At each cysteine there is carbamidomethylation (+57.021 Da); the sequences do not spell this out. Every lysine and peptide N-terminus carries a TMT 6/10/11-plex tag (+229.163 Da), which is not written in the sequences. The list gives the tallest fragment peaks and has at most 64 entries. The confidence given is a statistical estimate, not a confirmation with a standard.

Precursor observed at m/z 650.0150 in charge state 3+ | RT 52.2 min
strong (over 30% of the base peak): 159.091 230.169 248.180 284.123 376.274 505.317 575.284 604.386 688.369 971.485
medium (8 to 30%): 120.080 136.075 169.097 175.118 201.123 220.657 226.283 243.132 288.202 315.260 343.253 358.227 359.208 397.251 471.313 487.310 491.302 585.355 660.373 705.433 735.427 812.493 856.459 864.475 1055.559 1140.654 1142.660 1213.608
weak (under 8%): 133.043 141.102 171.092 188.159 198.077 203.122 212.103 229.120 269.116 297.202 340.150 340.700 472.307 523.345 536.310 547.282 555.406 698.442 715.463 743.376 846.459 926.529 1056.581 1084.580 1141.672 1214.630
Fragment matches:
ion	m/z
y1+	376.27
y2+	505.32
y3+	604.39
y4+	735.43
y5+	864.48
b1+	359.21
b3+	575.28
b4+	688.37
b6+	856.46
b7+	971.49
b8+	1084.58
b9+	1213.61
y2-H2O+	487.31
y5-H2O+	846.46
y11-NH3++	743.38
a3+	547.28
a4+	660.37
a8+	1056.58
internal-PA-CO	141.10
internal-PA	169.10
internal-EL	243.13
internal-PAD	284.12
cleaved tag	230.17
Plausible peptides:
1) ESELPADLEMVEK | confident
PTMs: only the fixed ones
Molecular formula: C79[13C]8H144N16[15N]2O29S
Explained intensity: 61%
From protein: E3 ubiquitin-protein ligase UBR2 (UBR2, Q8IWV8)
Species: Homo sapiens
Precursor neutral mass: 1947.023 Da

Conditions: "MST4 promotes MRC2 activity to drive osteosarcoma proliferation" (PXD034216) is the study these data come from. The sample was obtained from Homo sapiens. Sample conditions: strain: SaOS-2; material: osteosarcoma cells; tmt mix: MST4 overexpression and empty vector control, three replicates each. The digesting enzyme was trypsin. Instrument: Orbitrap Fusion, HCD.